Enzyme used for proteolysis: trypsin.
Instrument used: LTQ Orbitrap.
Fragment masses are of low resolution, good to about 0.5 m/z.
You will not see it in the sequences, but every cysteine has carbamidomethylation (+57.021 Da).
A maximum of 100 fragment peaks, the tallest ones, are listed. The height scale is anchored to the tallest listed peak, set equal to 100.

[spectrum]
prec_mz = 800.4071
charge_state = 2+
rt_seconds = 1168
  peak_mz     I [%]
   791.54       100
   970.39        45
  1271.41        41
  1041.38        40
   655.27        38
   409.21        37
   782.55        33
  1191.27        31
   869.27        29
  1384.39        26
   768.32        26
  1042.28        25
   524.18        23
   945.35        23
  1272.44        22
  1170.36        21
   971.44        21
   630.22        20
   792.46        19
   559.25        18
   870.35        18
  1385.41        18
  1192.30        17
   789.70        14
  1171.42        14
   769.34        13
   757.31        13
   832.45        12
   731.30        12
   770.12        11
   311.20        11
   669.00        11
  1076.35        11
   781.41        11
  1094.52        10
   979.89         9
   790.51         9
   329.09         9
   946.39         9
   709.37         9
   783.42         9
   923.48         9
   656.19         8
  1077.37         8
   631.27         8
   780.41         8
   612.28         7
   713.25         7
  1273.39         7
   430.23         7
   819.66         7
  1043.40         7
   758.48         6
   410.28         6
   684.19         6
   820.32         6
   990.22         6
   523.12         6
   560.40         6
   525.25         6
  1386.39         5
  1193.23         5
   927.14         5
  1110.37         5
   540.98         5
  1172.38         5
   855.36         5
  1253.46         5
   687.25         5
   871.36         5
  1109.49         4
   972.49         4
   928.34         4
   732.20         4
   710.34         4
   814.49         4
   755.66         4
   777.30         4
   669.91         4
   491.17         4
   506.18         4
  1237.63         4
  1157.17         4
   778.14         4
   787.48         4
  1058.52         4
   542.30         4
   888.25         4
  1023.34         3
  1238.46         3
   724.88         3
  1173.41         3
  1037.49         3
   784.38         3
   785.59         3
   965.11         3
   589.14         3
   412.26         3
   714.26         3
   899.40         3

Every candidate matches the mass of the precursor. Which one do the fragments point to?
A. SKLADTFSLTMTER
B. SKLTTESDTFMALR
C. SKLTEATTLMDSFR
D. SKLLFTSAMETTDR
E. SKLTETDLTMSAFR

(C)
Counting the matched b and y ions gives 5 for A, 8 for B, 21 for C, 11 for D and 11 for E.

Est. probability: 0.99
Peaks accounted for:
* 311.20 = b3-H2O+
* 329.09 = b3+
* 409.21 = y3+
* 410.28 = y3+ M+1
* 412.26 = b4-H2O+
* 430.23 = b4+
* 506.18 = y4-H2O+
* 524.18 = y4+
* 525.25 = y4+ M+1
* 542.30 = b5-NH3+
* 559.25 = b5+
* 560.40 = b5+ M+1
* 612.28 = b6-H2O+
* 630.22 = b6+
* 631.27 = b6+ M+1
* 655.27 = y5+
* 656.19 = y5+ M+1
* 731.30 = b7+
* 732.20 = b7+ M+1
* 768.32 = y6+
* 769.34 = y6+ M+1
* 791.54 = prec-H2O++
* 832.45 = b8+
* 869.27 = y7+
* 870.35 = y7+ M+1
* 945.35 = b9+
* 946.39 = b9+ M+1
* 970.39 = y8+
* 971.44 = y8+ M+1
* 1023.34 = y9-H2O+
* 1041.38 = y9+
* 1042.28 = y9+ M+1
* 1058.52 = b10-H2O+
* 1076.35 = b10+
* 1077.37 = b10+ M+1
* 1170.36 = y10+
* 1171.42 = y10+ M+1
* 1191.27 = b11+
* 1192.30 = b11+ M+1
* 1253.46 = y11-H2O+
* 1271.41 = y11+
* 1272.44 = y11+ M+1
* 1384.39 = y12+
* 1385.41 = y12+ M+1